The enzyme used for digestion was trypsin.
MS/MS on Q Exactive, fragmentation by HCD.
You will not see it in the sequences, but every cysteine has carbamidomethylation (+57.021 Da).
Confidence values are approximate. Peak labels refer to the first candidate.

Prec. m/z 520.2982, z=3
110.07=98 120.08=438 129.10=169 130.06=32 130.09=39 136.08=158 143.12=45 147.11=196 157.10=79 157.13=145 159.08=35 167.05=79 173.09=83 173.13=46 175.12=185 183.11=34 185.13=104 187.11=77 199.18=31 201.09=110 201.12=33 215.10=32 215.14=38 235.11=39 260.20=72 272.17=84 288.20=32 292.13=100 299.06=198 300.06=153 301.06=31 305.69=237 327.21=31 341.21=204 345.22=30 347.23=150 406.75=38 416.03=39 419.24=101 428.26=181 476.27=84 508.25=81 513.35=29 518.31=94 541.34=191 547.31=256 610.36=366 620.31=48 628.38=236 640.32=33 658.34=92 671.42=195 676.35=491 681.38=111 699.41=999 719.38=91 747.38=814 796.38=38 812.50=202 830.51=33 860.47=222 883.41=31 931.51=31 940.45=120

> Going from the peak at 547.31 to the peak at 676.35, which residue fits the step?
For a gap of 129.04, the match is glutamate (E), with residue mass 129.04.

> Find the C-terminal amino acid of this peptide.
Lysine (K)

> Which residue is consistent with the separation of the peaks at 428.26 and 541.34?
The observed gap, 113.08, agrees with the residue mass of leucine or isoleucine (L/I), 113.08.

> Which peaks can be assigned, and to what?
147.11 y1 | 260.20 y2 | 347.23 y3 | 476.27 y4 | 547.31 y5 | 676.35 y6 | 747.38 y7 | 860.47 y8 | 931.51 y9 | 428.26 b4 | 541.34 b5 | 628.38 b6 | 699.41 b7 | 812.50 b8 | 406.75 b8^2 | 129.10 y1-H2O | 130.09 y1-NH3 | 658.34 y6-H2O | 610.36 b6-H2O | 305.69 b6-H2O^2 | 341.21 b7-H2O^2 | 513.35 a5 | 671.42 a7 | 157.13 LA-CO internal | 159.08 SA internal | 173.09 AE-CO internal | 173.13 SL-CO internal | 183.11 SL-H2O internal | 185.13 LA internal | 201.09 AE internal | 201.12 SL internal

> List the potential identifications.
RSLALSALAEAESLK
Match confidence: 99%

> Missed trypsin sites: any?
Missed after R1; count 1.